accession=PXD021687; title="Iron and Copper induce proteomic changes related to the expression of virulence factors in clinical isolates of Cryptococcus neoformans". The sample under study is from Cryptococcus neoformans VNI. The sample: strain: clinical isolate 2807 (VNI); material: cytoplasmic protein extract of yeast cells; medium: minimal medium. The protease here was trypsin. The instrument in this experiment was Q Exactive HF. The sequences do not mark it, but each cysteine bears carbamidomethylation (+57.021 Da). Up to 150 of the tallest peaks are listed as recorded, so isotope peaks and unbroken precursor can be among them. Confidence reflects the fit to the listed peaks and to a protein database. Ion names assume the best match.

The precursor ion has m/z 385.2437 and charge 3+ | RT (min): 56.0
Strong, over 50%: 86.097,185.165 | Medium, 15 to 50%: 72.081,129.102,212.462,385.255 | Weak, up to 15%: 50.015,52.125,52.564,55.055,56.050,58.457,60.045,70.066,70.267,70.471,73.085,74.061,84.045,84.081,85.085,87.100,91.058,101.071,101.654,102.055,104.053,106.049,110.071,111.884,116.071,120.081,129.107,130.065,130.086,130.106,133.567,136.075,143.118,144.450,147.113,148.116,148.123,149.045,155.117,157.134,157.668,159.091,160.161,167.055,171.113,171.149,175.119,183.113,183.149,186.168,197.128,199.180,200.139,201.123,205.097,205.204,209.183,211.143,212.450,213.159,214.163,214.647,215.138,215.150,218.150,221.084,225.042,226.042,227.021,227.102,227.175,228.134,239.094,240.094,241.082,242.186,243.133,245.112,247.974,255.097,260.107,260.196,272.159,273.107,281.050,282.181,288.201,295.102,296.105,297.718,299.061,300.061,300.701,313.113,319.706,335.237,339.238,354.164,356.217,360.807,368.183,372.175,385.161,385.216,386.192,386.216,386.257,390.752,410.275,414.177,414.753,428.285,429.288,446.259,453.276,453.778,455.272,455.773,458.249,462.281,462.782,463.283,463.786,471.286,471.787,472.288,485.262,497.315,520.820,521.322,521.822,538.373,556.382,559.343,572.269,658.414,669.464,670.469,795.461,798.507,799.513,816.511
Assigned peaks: imm L/I (86.10), a2 (185.17), imm V (72.08), y1-H2O (129.10), y4 (428.29), b2 (213.16), y1 (147.11), y8-H2O++ (462.28), int VE[+14.0157]-CO (215.14), imm K-NH3 (84.08), imm P (70.07), int VE[+14.0157] (243.13), y9++ (520.82), y1-NH3 (130.09), y8-H2O++ iso1 (462.78), y8++ (471.29), y2 (218.15), int E[+14.0157]E (273.11), y6 (669.46), a2 iso1 (186.17), int E[+14.0157]E-H2O (255.10), imm L/I iso1 (87.10), y9++ iso1 (521.32), y5 (556.38), y8++ iso1 (471.79), int E[+14.0157]E-CO (245.11), int VE[+14.0157]E (372.18), int LK (242.19), imm E-H2O (84.05), y4 iso1 (429.29), y7 (798.51), y2-H2O (200.14), int E[+14.0157]EL-H2O (368.18), y2-NH3 (201.12), y8-H2O++ iso2 (463.28), y1++ (74.06), int PLA (282.18), b3 (356.22), y4-H2O (410.28), y7-H2O++ (390.75), imm V iso1 (73.09), y6 iso1 (670.47), y9++ iso2 (521.82), y4++ (214.65), int E[+14.0157]EL (386.19), int PL (211.14), int LKP (339.24), imm E (102.06), y8++ iso2 (472.29), y1 iso1 (148.12), imm K-NH3 iso1 (85.09), y7 iso1 (799.51), y6++ (335.24), b4 (485.26), int VE[+14.0157]E-H2O (354.16), y8-H2O++ iso3 (463.79), int PL-CO (183.15), b2 iso1 (214.16)
ID: LVE[+14.0157]ELKPLAK
How sure: high
Could also be: none in contention
Molecular formula: C54H96N12O15
Calculated monoisotopic mass: 1152.7118 Da
Mass error: -2.2 ppm
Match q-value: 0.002
Protein's organism: Cryptococcus neoformans